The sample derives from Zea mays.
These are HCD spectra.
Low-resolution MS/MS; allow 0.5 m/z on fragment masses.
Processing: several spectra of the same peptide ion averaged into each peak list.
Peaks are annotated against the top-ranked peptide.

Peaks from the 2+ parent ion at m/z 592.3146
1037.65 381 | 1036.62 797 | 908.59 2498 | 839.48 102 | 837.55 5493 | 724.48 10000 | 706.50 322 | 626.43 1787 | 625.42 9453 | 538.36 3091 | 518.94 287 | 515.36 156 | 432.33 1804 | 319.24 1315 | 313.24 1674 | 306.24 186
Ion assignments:
- 313.24: y5^2
- 319.24: a4
- 432.33: a5
- 518.94: y10^2
- 538.36: y4
- 625.42: y5
- 626.43: y5 13C
- 706.50: y6-H2O
- 724.48: y6
- 837.55: y7
- 908.59: y8
- 1036.62: y10
- 1037.65: y10 13C
Peptide call: FGAALVSPEHR
How sure: very strong, 99%
Intensity explained: 99%